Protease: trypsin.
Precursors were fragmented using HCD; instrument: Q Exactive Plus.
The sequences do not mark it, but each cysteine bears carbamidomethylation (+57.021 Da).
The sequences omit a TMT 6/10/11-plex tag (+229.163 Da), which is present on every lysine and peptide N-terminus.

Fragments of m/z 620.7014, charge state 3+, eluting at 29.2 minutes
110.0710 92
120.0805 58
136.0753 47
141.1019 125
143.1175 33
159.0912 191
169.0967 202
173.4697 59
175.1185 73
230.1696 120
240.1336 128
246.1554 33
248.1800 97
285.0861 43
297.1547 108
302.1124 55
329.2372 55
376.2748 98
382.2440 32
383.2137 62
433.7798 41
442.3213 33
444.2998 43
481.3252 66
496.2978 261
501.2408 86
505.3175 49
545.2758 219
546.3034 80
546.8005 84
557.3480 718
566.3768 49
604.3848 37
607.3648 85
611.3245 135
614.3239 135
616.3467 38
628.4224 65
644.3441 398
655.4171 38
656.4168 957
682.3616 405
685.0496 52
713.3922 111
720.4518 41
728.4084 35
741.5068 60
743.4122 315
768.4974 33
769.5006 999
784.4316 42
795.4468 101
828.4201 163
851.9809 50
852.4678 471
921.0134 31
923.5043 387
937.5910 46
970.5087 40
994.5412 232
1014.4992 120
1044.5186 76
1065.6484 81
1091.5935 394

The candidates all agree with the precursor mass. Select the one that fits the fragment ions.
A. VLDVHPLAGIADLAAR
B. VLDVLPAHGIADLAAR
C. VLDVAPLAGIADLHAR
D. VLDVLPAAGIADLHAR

VLDVLPAAGIADLHAR, choice D. A count of matched b and y ions gives 7 for A, 13 for B, 15 for C and 19 for D.

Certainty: almost certain, 99%
Fragment ions:
  110.0710 Imm-H
  141.1019 int PA-CO
  169.0967 int PA
  175.1185 y1+
  230.1696 cleaved tag
  240.1336 int PAA
  246.1554 y2+
  297.1547 int PAAG
  329.2372 b1+
  383.2137 y3+
  442.3213 b2+
  496.2978 y4+
  546.3034 y11++
  546.8005 y11++ isotope
  557.3480 b3+
  611.3245 y5+
  628.4224 a4+
  656.4168 b4+
  682.3616 y6+
  741.5068 a5+
  769.5006 b5+
  795.4468 y7+
  852.4678 y8+
  923.5043 y9+
  937.5910 b7+
  994.5412 y10+
  1065.6484 b9+
  1091.5935 y11+